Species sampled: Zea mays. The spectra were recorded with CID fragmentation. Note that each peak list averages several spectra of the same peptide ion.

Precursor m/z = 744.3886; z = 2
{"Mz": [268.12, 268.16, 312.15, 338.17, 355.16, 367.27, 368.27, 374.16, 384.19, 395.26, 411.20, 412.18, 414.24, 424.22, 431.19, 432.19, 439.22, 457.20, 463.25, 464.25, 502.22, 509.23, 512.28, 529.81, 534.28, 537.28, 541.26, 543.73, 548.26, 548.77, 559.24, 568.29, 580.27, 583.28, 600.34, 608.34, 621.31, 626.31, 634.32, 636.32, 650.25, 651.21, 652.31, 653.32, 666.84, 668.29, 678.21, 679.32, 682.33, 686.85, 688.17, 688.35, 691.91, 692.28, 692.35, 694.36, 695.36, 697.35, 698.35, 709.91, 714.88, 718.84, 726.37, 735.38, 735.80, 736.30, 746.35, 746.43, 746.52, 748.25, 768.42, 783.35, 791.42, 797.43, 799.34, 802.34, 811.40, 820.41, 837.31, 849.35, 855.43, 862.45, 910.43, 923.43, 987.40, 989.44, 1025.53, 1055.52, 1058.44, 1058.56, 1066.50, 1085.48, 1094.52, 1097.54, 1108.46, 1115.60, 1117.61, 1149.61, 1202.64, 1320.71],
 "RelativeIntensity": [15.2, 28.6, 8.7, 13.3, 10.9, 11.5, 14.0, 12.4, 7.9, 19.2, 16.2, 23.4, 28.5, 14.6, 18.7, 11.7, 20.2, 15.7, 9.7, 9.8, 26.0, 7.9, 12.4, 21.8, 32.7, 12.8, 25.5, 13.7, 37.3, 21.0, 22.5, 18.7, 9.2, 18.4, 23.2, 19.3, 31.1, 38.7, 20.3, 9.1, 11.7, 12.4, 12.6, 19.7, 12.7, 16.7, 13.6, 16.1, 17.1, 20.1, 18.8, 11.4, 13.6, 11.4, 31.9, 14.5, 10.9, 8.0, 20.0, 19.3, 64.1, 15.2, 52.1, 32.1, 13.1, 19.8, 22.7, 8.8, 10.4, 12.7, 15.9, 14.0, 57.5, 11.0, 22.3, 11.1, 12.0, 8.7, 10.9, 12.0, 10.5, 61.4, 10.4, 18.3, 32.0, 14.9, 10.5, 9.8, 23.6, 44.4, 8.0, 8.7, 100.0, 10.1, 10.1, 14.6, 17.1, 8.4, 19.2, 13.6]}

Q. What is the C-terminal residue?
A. K = lysine.

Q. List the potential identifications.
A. PSTSGPVAVASASASAK
Confidence: confident, 99%

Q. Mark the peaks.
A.
m/z 268.12: b3-H2O
m/z 268.16: PVA internal
m/z 338.17: y8-NH3(2+)
m/z 355.16: b4-H2O
m/z 412.18: b5-H2O
m/z 463.25: y5
m/z 509.23: b6-H2O
m/z 529.81: y12(2+)
m/z 534.28: y6
m/z 621.31: y7
m/z 626.31: b7
m/z 679.32: b8-H2O
m/z 686.85: y16-H2O(2+)
m/z 692.35: y8
m/z 697.35: b8
m/z 735.38: parent-H2O(2+)
m/z 791.42: y9
m/z 862.45: y10
m/z 1025.53: b12
m/z 1058.56: y12
m/z 1094.52: b13-H2O
m/z 1115.60: y13
m/z 1202.64: y14

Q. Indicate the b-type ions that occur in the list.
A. b7, b8 and b12.

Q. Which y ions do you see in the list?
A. y5, y6, y7, y8, y9, y10, y12, y13 and y14.